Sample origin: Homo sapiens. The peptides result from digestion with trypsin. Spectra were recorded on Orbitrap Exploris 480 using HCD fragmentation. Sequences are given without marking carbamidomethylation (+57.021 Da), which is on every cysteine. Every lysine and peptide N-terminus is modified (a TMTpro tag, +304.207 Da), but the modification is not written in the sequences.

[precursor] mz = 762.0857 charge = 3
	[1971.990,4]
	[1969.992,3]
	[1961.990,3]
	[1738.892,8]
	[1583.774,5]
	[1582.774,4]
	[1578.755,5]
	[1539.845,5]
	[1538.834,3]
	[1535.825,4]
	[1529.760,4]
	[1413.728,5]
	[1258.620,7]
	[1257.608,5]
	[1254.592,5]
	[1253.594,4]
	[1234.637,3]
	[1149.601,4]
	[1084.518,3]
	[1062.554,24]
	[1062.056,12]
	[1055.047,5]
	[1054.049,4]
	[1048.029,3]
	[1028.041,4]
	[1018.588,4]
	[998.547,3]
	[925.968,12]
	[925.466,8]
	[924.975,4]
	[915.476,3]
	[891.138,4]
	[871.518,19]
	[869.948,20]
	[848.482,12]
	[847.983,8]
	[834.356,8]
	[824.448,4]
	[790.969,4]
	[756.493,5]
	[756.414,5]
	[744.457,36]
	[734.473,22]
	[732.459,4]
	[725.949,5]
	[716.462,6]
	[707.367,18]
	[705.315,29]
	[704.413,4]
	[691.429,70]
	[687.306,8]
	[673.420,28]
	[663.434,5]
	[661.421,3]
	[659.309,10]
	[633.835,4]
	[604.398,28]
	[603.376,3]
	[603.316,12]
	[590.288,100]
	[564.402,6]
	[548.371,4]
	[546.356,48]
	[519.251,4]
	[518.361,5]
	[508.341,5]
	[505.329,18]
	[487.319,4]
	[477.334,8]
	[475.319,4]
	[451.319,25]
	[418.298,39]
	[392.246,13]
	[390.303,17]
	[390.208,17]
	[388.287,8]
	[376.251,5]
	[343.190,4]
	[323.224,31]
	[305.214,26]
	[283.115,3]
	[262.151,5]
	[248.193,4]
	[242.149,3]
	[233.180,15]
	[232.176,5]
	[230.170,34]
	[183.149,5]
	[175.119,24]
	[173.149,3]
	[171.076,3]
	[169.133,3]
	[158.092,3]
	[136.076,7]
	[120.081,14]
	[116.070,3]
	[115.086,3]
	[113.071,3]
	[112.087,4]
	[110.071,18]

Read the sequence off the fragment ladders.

For the precursor at m/z 762.0857 in charge state 3+, the neutral mass is 2283.235 Da.

Here is the y series, read from the C-terminus and starting from water plus a proton (19.018):
y1 175.119: +156.101 = R
y2 262.151: +87.032 = S
y3 390.208: +128.057 = Q
y4 519.251: +129.043 = E
y5 590.288: +71.037 = A
y6 705.315: +115.027 = perhaps D
y7 834.356: +129.041 = E
y9 1413.728: +579.372 = a gap that may be F + K(+304.21) (this step gives no order)
y 1738.892: +325.164 = residues left unassigned
From the last y ion to the whole peptide (MH+): 545.35 = a gap that may be L/I + Q, after taking off the terminal +304.21 (this step gives no order)

b ladder from the N-terminus, baseline proton = 1.007:
b1 418.298: +417.291 = L/I with the terminal +304.21
b2 546.356: +128.058 = Q
b4 756.493: +210.137 = a gap that may be L/I + P (this step gives no order)
b5 871.518: +115.025 = D
b6 1018.588: +147.070 = F

b 1018.588 plus y 834.356 differs from the neutral mass plus two protons by 432.31 = K(+304.21)

Reading, N- to C-terminus: LQ<210.137>DFKE<115.027>AEQSR (unresolved stretches are given as masses). Read L as L or I.

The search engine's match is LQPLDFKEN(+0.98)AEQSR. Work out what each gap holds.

210.137 Da is PL, whose residues add up to 210.137.
115.027 Da is N(+0.98), whose residues add up to 115.027.
The peptide's calculated mass is 2283.236 Da.

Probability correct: 99%
Identified fragments:
y1	175.119
y2	262.151
y3	390.208
y4	519.251
y5	590.288
y6	705.315
y7	834.356
y8^2	633.835
y9	1413.728
y9^2	707.367
y12	1738.892
y12^2	869.948
b1	418.298
b2	546.356
b4	756.493
b5	871.518
b6	1018.588
b7^2	725.949
b9^2	847.983
y1-17	158.092
y6-18	687.306
y13-18^2	924.975
y13-17^2	925.466
a1	390.303
a2	518.361
prec-17^3	756.414
internal DFKE	824.448
Imm-R-17	112.087
Imm-F	120.081
cleaved tag	305.214
b9^2+i	848.482
y13-17^2+i	925.968